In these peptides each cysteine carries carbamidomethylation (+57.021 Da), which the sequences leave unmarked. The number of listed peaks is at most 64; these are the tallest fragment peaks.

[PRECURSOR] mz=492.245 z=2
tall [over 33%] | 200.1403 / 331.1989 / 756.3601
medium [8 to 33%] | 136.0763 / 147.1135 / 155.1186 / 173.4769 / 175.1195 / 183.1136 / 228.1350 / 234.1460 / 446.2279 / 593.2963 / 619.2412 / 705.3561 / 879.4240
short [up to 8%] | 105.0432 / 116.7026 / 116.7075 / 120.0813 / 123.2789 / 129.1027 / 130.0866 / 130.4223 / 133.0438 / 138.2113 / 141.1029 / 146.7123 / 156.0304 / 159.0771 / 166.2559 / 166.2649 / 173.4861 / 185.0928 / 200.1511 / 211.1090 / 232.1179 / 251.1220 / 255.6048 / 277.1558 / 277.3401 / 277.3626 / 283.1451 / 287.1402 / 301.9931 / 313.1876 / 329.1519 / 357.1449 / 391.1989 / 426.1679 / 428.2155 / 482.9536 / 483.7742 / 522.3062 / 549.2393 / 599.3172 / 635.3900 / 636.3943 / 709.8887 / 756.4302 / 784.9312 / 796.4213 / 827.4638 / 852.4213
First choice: NLYFDPSK
Estimated confidence: 99%
PTMs: none; Monoisotopic mass: 982.4760 Da; Backbone bonds with an ion: 6 of 7; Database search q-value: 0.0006; Protein: ATP-dependent 6-phosphofructokinase (pfkA, Q72AD6); Taxon: Nitratidesulfovibrio vulgaris; Observed mass: 982.475 Da; Residues the ladder does not order: N1-L2
Peaks accounted for: F immonium (120.0813) | y1-H2O+ (129.1027) | y1-NH3+ (130.0866) | Y immonium (136.0763) | y1+ (147.1135) | int PS (185.0928) | a2+ (200.1403) | b2-NH3+ (211.1090) | b2+ (228.1350) | y2+ (234.1460) | int LY (277.1558) | y3-H2O+ (313.1876) | y3+ (331.1989) | b3+ (391.1989) | int YFD (426.1679) | y4-H2O+ (428.2155) | y4+ (446.2279) | y5+ (593.2963) | y6+ (756.3601) | y7-NH3+ (852.4213)

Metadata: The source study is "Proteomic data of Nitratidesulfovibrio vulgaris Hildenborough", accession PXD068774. This one is from Nitratidesulfovibrio vulgaris str. Hildenborough. Experimental condition: strain: Hildenborough DSM 644; material: whole cell pellet; treatment: no sulfamethoxazole; dose: 0 µM; medium: hydrogen, acetate, sulfate; time: day 31, late stationary phase; extract: tryptic digest of crude extract. Cleavage enzyme: trypsin. Spectra were recorded on Orbitrap Fusion using HCD fragmentation.